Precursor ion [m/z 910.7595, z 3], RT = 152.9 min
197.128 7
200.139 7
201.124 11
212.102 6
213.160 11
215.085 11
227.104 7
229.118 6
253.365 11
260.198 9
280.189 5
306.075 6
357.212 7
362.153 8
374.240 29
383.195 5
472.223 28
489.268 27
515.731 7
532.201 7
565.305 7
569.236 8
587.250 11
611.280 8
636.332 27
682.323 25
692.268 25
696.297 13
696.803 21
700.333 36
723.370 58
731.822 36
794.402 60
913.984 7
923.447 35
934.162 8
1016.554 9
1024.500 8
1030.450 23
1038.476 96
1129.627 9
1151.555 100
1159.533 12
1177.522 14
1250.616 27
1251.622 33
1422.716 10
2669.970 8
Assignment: MGSPVDIDNTFMTAVIDEASFDNIK
Estimated confidence: 0.99
Modifications: none
Molecular formula: C118H184N28O42S2
Calculated mass: 2729.2564 Da
Intensity explained: 74%
Protein's organism: Nematostella vectensis
Order not fixed by the main ion series: M1-V5, D8-T10, T13-A14, I24-K25
Annotated peaks: PV internal = 197.13; DI-CO internal = 201.12; VI internal = 213.16; DI internal = 229.12; y2 = 260.20; y3-NH3 = 357.21; y3 = 374.24; b5 = 472.22; y4 = 489.27; b6-H2O = 569.24; b6 = 587.25; y5 = 636.33; b7-H2O = 682.32; b7 = 700.33; y6 = 723.37; y7 = 794.40; y8 = 923.45; b10 = 1030.45; y9 = 1038.48; y10 = 1151.56; b11 = 1177.52; y11 = 1250.62; y11 iso1 = 1251.62; y13 = 1422.72

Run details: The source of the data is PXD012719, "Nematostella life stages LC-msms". The sample under study is from Nematostella vectensis. Digestion enzyme: trypsin. The instrument was Q Exactive, and the fragmentation method was HCD.